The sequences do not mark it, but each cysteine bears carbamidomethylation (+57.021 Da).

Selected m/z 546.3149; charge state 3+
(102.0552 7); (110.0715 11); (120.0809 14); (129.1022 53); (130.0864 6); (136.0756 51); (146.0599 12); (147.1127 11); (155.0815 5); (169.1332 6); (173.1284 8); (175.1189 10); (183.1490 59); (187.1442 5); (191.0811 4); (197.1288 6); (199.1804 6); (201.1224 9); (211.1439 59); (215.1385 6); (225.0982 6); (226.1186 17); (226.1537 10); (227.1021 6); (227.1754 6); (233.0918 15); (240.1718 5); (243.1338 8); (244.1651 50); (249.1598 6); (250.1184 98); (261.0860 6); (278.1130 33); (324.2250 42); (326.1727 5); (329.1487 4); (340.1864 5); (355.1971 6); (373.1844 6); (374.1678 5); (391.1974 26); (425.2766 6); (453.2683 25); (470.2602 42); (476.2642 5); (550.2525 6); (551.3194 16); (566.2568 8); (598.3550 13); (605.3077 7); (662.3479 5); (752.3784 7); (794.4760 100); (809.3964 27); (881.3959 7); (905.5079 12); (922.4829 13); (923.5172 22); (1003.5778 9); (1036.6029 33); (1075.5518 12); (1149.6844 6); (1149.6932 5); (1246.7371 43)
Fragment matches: 102.0552 is Imm-E, 129.1022 is y1-H2O+, 130.0864 is y1-NH3+, 136.0756 is Imm-Y, 147.1127 is y1+, 169.1332 is PV-CO internal, 183.1490 is LP-CO internal, 197.1288 is PV internal, 199.1804 is LL-CO internal, 211.1439 is LP internal, 215.1385 is LE-CO internal, 226.1537 is y2-H2O+, 227.1021 is EP internal, 227.1754 is LL internal, 243.1338 is LE internal, 244.1651 is y2+, 250.1184 is a2+, 261.0860 is b2-NH3+, 278.1130 is b2+, 324.2250 is LPL internal, 326.1727 is EPV internal, 340.1864 is LEP internal, 355.1971 is y3-H2O+, 373.1844 is b3-H2O+, 374.1678 is b3-NH3+, 391.1974 is b3+, 453.2683 is PLLE internal, 470.2602 is y4+, 551.3194 is PVKPE internal, 598.3550 is y5+, 794.4760 is y7+, 905.5079 is y8-H2O+, 923.5172 is y8+, 1036.6029 is y9+, 1149.6844 is y10+, 1246.7371 is y11+
Putative peptide: NYLPLLEPVKPEPK (0.99)
Elemental formula: C78H125N17O21
Mass error: -0.4 ppm
Matched intensity: 79%
Backbone bonds with an ion: 10 of 13
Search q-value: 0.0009
Species: Homo sapiens
Order taken from the database: N1-Y2, P8-V9, P11-E12

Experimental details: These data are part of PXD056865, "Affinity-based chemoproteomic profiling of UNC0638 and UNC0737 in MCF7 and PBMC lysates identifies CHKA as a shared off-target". The sample was prepared from Homo sapiens. Conditions of this sample: strain: MCF7; material: whole cell lysate; extract: affinity pull-down on immobilised UNC0965 (biotinylated UNC0638). Peptides were generated by digestion with trypsin. What were the spectra measured on? Q Exactive. These are deconvoluted peaks, so an ion of higher charge, the precursor included, can appear at its 1+ m/z.